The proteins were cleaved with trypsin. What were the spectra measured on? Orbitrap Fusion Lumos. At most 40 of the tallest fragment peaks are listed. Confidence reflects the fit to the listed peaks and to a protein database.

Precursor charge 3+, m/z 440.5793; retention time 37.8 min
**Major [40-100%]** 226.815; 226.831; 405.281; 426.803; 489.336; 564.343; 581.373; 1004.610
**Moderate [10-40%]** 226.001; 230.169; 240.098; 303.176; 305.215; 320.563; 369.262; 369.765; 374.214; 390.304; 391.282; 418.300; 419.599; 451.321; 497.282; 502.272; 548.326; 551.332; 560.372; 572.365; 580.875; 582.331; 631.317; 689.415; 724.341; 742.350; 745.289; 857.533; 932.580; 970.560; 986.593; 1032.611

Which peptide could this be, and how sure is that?
[TMTpro]-LAAEEQAQR, very high, 99%

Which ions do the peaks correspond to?
y2 (303.176), y3 (374.214), y4 (502.272), y5 (631.317), b1 (418.300), b2 (489.336), b3 (560.372), b4 (689.415), y6-H2O (742.350), a1 (390.304), tag ion (305.215)

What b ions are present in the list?
b1, b2, b3 and b4.